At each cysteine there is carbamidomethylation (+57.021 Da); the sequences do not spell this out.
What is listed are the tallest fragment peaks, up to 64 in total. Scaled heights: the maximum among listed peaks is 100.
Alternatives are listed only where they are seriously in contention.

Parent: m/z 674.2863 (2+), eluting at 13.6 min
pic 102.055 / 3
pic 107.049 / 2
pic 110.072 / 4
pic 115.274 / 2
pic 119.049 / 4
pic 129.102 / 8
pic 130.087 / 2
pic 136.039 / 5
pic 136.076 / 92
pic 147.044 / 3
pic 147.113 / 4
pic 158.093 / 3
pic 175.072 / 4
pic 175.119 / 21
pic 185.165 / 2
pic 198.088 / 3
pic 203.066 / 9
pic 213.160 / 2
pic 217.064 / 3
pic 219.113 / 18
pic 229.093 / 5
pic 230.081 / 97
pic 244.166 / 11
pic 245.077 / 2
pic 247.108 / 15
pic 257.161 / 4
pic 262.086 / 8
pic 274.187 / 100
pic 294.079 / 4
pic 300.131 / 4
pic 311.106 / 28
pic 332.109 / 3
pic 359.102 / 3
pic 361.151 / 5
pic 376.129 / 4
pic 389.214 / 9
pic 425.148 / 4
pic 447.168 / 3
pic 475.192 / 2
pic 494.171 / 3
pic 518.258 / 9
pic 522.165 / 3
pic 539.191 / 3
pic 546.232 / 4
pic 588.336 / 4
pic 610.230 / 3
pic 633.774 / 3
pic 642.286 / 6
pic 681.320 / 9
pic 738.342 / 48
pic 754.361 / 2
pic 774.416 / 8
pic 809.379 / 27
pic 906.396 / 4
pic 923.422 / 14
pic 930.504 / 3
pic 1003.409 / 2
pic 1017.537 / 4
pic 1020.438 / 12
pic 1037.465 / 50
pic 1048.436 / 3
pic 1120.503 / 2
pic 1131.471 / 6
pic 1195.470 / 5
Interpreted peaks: 175.119 (y_1 +R), 274.187 (y_2 +V), 389.214 (y_3 +D), 518.258 (y_4 +E), 681.320 (y_5 +Y), 738.342 (y_6 +G), 809.379 (y_7 +A), 923.422 (y_8 +N), 1037.465 (y_9 +N), 311.106 (b_2 +YM[+15.9949]), 425.148 (b_3 +N), 539.191 (b_4 +N), 610.230 (b_5 +A), 158.093 (y_1-NH3), 257.161 (y_2-NH3), 906.396 (y_8-NH3), 1020.438 (y_9-NH3), 1120.503 (y_10-CH4SO), 247.108 (b_2-CH4SO), 361.151 (b_3-CH4SO), 475.192 (b_4-CH4SO), 522.165 (b_4-NH3), 546.232 (b_5-CH4SO), 642.286 (precursor-CH4SO++), 229.093 (internal NN), 245.077 (internal ED), 262.086 (internal M[+15.9949]N), 300.131 (internal NNA), 376.129 (internal M[+15.9949]NN), 447.168 (internal M[+15.9949]NNA), 102.055 (E immonium), 136.076 (Y immonium)
Assignment: YM[+15.9949]NNAGYEDVR (0.99)
Formula: C56H82N16O21S; Calculated monoisotopic mass: 1346.5561 Da; Share of listed intensity explained: 68%; Backbone bonds with an ion: 9 of 10; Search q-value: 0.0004; Protein: Aminotransferase (Cthe_0580, A3DCY7); Protein positions: 69-79; Taxon: Acetivibrio thermocellus; Precursor neutral mass: 1346.558 Da; Residues whose order the peaks leave open: Y1-M2

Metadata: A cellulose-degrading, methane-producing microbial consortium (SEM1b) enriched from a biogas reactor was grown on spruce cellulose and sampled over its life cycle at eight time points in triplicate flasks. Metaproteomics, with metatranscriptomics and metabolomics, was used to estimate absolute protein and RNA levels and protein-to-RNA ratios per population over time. Recorded for this sample: organism: SEM1b microbial consortium (Ruminiclostridium thermocellum, Coprothermobacter proteolyticus, Methanothermobacter thermautotrophicus and others); material: cells from culture; medium: spruce cellulose medium; time: 38 h. Proteins were digested with trypsin. The mass spectrometer used was Q Exactive, with HCD as the fragmentation method.